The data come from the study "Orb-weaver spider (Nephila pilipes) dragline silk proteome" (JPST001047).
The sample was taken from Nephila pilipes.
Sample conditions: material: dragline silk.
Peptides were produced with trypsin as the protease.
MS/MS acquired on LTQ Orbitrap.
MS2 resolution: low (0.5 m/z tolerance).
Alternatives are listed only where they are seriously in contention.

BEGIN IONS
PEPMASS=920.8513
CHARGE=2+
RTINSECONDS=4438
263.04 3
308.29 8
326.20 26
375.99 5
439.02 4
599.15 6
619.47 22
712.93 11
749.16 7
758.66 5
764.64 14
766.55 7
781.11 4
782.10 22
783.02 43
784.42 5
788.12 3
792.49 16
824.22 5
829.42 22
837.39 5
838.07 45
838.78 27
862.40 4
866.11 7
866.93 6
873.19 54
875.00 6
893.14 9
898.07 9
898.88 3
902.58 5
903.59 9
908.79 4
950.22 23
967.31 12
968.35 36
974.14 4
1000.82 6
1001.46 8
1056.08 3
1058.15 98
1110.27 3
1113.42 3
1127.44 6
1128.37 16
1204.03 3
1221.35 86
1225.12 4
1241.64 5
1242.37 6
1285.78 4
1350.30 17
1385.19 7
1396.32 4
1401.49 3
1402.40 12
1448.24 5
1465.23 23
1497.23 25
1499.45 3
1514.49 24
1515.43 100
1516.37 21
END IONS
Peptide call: VEFN[Deamidated]EYGQC[Carbamidomethyl]NC[Carbamidomethyl]IC[Carbamidomethyl]F (high)
Modifications: deamidation on N4, carbamidomethylation on C9, carbamidomethylation on C11 and carbamidomethylation on C13
Calculated monoisotopic mass: 1839.6902 Da
Backbone bonds with an ion: 9 of 13
Protein: Spider silk-constituting element SpiCE-NMa2A5 (SpiCE-NMa2A5, A0A8X6USZ9)
Precursor neutral mass: 1839.688 Da
Peak annotations: 326.20 y2, 375.99 b3, 439.02 y3, 599.15 y4, 712.93 y5, 783.02 b6, 873.19 y6, 950.22 b8-H2O, 968.35 b8, 1058.15 y8, 1110.27 b9-H2O, 1128.37 b9, 1221.35 y9, 1242.37 b10, 1350.30 y10, 1402.40 b11, 1448.24 y11-NH3, 1465.23 y11, 1515.43 b12, 1516.37 b12 13C